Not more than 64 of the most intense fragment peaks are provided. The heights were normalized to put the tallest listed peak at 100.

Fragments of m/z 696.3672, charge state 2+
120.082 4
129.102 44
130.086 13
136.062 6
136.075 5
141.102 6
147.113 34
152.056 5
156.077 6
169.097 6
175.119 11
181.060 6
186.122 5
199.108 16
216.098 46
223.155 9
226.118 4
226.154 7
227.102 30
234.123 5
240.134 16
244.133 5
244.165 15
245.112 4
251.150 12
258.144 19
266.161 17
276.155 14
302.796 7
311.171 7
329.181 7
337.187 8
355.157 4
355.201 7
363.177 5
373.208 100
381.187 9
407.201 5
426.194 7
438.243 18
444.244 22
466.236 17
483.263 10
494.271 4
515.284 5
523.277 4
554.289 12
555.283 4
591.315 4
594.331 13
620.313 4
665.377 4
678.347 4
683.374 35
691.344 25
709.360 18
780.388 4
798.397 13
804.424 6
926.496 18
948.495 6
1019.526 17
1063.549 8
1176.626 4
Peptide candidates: {"SQLHKDPAAAPEK": "secure, 99%"}
Chemical formula: C60H98N18O20
Monoisotopic mass: 1390.7205 Da
Precursor mass error: -0.5 ppm
Bond coverage: 10 of 12
Precursor neutral mass: 1390.720 Da
Assignments: y3 at 373.208; b2 at 216.098; y1-H2O at 129.102; y7 at 683.374; y1 at 147.113; int PE at 227.102; b6-H2O at 691.344; y4 at 444.244; y2-H2O at 258.144; a4 at 438.243; b6 at 709.360; y9 at 926.496; int HK at 266.161; b10 at 1019.526; b4 at 466.236; int PAA at 240.134; int PE-CO at 199.108; y2 at 276.155; y1-NH3 at 130.086; y8 at 798.397; b5 at 594.331; int LH at 251.150; int HKD at 381.187; int LH-CO at 223.155; y10 at 1063.549; b3-H2O at 311.171; y3-H2O at 355.201; b3 at 329.181; int PA at 169.097; b9 at 948.495; int PA-CO at 141.102; y5 at 515.284; y8-H2O at 780.388; int LHKD at 494.271; y11 at 1176.626; y10-H2O(2+) at 523.277

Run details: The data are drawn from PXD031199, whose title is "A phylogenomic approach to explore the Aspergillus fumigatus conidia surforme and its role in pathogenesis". Digestion enzyme: trypsin. MS/MS acquired on Q Exactive HF.